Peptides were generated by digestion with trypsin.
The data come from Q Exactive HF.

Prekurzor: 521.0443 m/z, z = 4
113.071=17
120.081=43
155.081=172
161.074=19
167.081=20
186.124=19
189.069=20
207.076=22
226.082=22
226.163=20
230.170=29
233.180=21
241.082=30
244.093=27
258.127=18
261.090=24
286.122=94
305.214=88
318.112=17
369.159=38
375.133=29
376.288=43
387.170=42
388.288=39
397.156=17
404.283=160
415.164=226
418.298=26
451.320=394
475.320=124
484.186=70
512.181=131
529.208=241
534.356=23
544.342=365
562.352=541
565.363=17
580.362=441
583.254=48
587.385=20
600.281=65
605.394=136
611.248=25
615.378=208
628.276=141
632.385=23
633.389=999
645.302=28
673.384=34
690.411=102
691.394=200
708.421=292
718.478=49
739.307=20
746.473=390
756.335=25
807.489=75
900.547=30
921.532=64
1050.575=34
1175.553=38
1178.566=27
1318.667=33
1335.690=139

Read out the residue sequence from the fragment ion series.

The precursor sits at m/z 521.0443 with charge 4+, so the neutral mass is 2080.148 Da.

y ladder from the C-terminus, baseline water + proton = 19.018:
y1 451.320: +432.302 = K(+304.21)
y2 580.362: +129.042 = E
y3 708.421: +128.059 = Q
y4 807.489: +99.068 = V
y5 921.532: +114.043 = N
y6 1050.575: +129.043 = E
y(n) 1335.690: +285.115 = residues not identified by this step
From the last y ion to the intact peptide (MH+): 745.47 = residues not identified by this step

b-ion series, N-terminus onward, starting at 1.007 (a proton):
b1 404.283: +403.276 = V with the terminal +304.21
b2 475.320: +71.037 = A
b3 562.352: +87.032 = S
b4 633.389: +71.037 = A
b5 746.473: +113.084 = L/I
b7 900.547: +154.074 = a mass that would fit G + P

From b 900.547, y 1050.575 and the neutral mass: 131.04 = M

Putting the steps together: [+304.2071]-VASAL(154.074 Da)MENVQEK[+304.2071]. This is not a full sequence. Any L could be I.

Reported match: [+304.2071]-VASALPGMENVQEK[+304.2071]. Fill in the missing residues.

Gap 154.074 -> PG (154.074)
Whole peptide: calculated 2080.148 Da, measured 2080.148.

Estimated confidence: 0.99
Interpreted peaks:
155.081: PG internal
161.074: GM-CO internal
189.069: GM internal
226.082: EN-H2O internal
226.163: y1^2
244.093: EN internal
261.090: ME internal
286.122: PGM internal
305.214: intact tag
318.112: GME internal
375.133: MEN internal
376.288: a1
404.283: b1
415.164: PGME internal
451.320: y1
475.320: b2
529.208: PGMEN internal
534.356: a3
544.342: b3-H2O
562.352: b3
580.362: y2
605.394: a4
615.378: b4-H2O
628.276: PGMENV internal
633.389: b4
690.411: y3-H2O
691.394: y3-NH3
708.421: y3
718.478: a5
746.473: b5
807.489: y4
900.547: b7
921.532: y5
1050.575: y6
1318.667: y9-NH3
1335.690: y9